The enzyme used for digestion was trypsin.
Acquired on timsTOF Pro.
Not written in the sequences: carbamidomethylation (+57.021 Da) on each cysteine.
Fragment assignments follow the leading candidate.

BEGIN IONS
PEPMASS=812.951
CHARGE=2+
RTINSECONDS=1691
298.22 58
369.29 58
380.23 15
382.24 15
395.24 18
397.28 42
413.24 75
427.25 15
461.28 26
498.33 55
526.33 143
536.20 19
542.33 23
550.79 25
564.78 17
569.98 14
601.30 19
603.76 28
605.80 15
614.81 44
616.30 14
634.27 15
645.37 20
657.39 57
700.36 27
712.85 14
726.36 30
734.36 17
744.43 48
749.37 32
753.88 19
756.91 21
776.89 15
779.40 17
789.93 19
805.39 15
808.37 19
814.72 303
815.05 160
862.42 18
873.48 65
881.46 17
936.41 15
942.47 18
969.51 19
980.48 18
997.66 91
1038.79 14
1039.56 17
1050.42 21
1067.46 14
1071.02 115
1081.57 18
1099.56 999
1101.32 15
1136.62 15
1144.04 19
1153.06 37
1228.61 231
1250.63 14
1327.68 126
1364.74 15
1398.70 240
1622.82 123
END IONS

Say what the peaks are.
461.28 y(5), 657.39 y(7), 744.43 y(8), 873.48 y(9), 1099.56 y(11), 1228.61 y(12), 614.81 y(12)^2+, 1327.68 y(13), 1398.70 y(14), 298.22 b(3), 397.28 b(4), 526.33 b(5), 881.46 b(8), 1364.74 b(13), 542.33 y(6)-H2O, 1081.57 y(11)-H2O, 605.80 y(12)-H2O^2+, 369.29 a(4), 498.33 a(5), 413.24 internal-IAVE

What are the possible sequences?
1. IIAVEPEESPVLSGGK (0.99)

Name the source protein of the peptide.
Cysteine synthase (L917_02053, W2LXI6), residues 202 to 217; number of other genes with the same peptide: 1.